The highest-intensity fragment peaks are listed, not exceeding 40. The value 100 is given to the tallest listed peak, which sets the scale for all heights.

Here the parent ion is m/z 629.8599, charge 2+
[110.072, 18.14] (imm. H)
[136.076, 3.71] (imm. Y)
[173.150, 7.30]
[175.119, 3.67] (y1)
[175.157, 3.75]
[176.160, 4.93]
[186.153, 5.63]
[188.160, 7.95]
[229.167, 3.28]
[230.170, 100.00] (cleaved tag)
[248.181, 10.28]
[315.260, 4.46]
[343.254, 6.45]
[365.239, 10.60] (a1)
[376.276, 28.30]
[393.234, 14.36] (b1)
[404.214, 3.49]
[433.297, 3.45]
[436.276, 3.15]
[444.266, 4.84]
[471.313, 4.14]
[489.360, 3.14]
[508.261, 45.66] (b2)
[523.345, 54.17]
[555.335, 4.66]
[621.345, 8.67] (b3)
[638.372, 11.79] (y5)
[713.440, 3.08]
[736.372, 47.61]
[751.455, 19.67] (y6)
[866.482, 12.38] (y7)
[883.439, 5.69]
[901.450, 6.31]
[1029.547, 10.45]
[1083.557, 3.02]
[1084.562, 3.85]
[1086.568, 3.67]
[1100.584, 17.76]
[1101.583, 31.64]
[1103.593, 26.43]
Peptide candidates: {"[TMT6plex]-YDLVVHQR": "95%"}
Modified residues: a TMT 6/10/11-plex tag on the N-terminus
Molecular formula: C54[13C]4H92N15[15N]O15
Theoretical neutral mass: 1257.7033 Da
Explained intensity: 44%
Bonds covered: 4 of 7
Precursor neutral mass: 1257.705 Da

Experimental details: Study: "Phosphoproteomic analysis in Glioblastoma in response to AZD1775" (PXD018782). The sample comes from Homo sapiens. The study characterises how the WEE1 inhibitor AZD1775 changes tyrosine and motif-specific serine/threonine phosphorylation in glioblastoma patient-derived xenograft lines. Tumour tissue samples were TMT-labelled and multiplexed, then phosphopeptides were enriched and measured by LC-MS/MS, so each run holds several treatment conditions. The sample was digested using trypsin. Tandem mass spectra were obtained by HCD.